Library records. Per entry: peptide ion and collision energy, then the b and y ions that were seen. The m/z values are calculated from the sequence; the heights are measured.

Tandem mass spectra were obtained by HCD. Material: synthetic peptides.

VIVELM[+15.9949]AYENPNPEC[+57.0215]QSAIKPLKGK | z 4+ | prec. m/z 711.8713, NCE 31
147.1128  6% "y1"
204.1343  11% "y2"
213.1598  29% "b2"
312.2282  6% "b3"
332.2292  6% "y3"
441.2708  8% "b4"
485.9378  9% "y13^3"
523.9521  2% "y14^3"
535.3400  2% "y10^2"
542.3661  27% "y5"
554.3548  5% "b5"
556.3030  11% "y15^3"
594.3173  2% "y16^3"
615.3553  9% "y11^2"
670.4610  11% "y6"
679.8766  6% "y12^2"
691.6860  2% "y18^3"
701.3902  9% "b6"
728.4030  100% "y13^2"
772.4274  13% "b7"
783.5451  4% "y7"
785.4245  9% "y14^2"
833.9509  35% "y15^2"
854.5822  3% "y8"
935.4907  4% "b8"
941.6143  7% "y9"
1037.0253  5% "y18^2"
1064.5332  7% "b9"
1072.5438  3% "y19^2"
1178.5762  2% "b10"
1229.7035  5% "y11"
1455.7988  5% "y13"

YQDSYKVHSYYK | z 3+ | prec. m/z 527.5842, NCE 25
147.1128  3% "y1"
292.1292  20% "b2"
310.1761  2% "y2"
349.1689  2% "y5^2"
398.7030  2% "y6^2"
407.1561  3% "b3"
462.7505  2% "y7^2"
473.2395  3% "y3"
511.2405  2% "b8^2"
544.2822  4% "y8^2"
560.2715  5% "y4"
587.7982  12% "y9^2"
645.3117  100% "y10^2"
697.3304  5% "y5"
709.3409  21% "y11^2"
717.8199  2% "b11^2"
796.3988  4% "y6"

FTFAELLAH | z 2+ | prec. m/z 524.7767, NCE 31
156.0768  77% "y1"
227.1139  74% "y2"
249.1234  92% "b2"
340.1979  34% "y3"
396.1918  6% "b3"
400.7187  15% "y7^2"
451.2425  3% "y8^2"
453.2820  33% "y4"
467.2289  4% "b4"
582.3246  50% "y5"
596.2715  1% "b5"
653.3617  79% "y6"
800.4301  100% "y7"
901.4778  22% "y8"

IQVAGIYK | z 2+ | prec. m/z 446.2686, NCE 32
147.1128  19% "y1"
242.1499  70% "b2"
276.1630  3% "y5^2"
310.1761  90% "y2"
341.2183  20% "b3"
423.2602  10% "y3"
469.2769  7% "b5"
480.2816  29% "y4"
551.3188  54% "y5"
650.3872  100% "y6"
778.4457  27% "y7"

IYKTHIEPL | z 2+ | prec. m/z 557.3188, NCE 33
132.1019  6% "y1"
229.1547  100% "y2"
277.1547  4% "b2"
358.1973  2% "y3"
405.2496  2% "b3"
443.2451  3% "b7^2"
491.7715  4% "b8^2"
500.7767  3% "y8^2"
506.2973  2% "b4"
608.3402  2% "y5"
643.3562  13% "b5"
709.3879  4% "y6"
756.4403  7% "b6"
837.4828  15% "y7"
885.4828  19% "b7"
982.5356  2% "b8"
1000.5462  11% "y8"

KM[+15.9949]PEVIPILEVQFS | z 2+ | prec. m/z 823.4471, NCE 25
106.0499  4% "y1"
253.1183  28% "y2"
276.1376  19% "b2"
381.1768  27% "y3"
406.2227  7% "b7^2"
462.7648  8% "b8^2"
480.2453  8% "y4"
502.2330  2% "b4"
519.3068  28% "b9^2"
583.8281  95% "b10^2"
601.3014  18% "b5"
609.2878  5% "y5"
633.3623  56% "b11^2"
697.3916  51% "b12^2"
714.3855  100% "b6"
722.3719  5% "y6"
770.9258  54% "b13^2"
811.4382  2% "b7"
924.5223  27% "b8"
932.5088  39% "y8"
1037.6063  22% "b9"
1045.5928  6% "y9"
1166.6489  33% "b10"
1265.7174  29% "b11"
1370.7566  2% "y12"
1393.7760  5% "b12"

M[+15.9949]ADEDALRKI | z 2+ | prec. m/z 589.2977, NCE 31
132.1019  3% "y1"
219.0798  48% "b2"
260.1969  9% "y2"
334.1067  28% "b3"
416.2980  16% "y3"
422.7480  8% "y7^2"
463.1493  7% "b4"
480.2614  15% "y8^2"
515.7800  7% "y9^2"
523.7504  9% "b9^2"
529.3820  22% "y4"
578.1763  7% "b5"
600.4191  47% "y5"
715.4461  48% "y6"
844.4887  58% "y7"
918.3986  7% "b8"
959.5156  100% "y8"
1030.5527  32% "y9"

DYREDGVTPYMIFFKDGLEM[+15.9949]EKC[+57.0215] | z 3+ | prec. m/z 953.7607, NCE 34
179.0485  53% "y1"
307.1435  55% "y2"
435.1987  7% "b3"
436.1860  15% "y3"
468.7065  18% "b8^2"
517.2329  32% "b9^2"
563.2494  12% "y9^2"
564.2413  16% "b4"
583.2214  13% "y4"
598.7646  31% "b10^2"
636.7836  5% "y10^2"
664.2848  17% "b11^2"
679.2682  41% "b5"
710.3178  7% "y11^2"
712.2640  10% "y5"
720.8268  6% "b12^2"
736.2897  20% "b6"
835.3581  47% "b7"
882.3696  21% "y7"
936.4058  100% "b8"
989.4562  5% "b16^2"
997.3965  25% "y8"
1017.9669  4% "b17^2"
1062.4962  12% "y17^2"
1125.4915  17% "y9"
1196.5219  65% "b10"
1212.5480  8% "b20^2"
1272.5599  13% "y10"
1327.5624  55% "b11"
1419.6283  12% "y11"
1440.6464  21% "b12"
1532.7124  5% "y12"
1587.7148  10% "b13"

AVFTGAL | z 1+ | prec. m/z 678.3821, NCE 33
132.1019  35% "y1"
171.1128  100% "b2"
203.1390  64% "y2"
260.1605  42% "y3"
318.1812  87% "b3"
361.2082  72% "y4"
419.2289  49% "b4"
476.2504  35% "b5"
508.2766  38% "y5"
547.2875  31% "b6"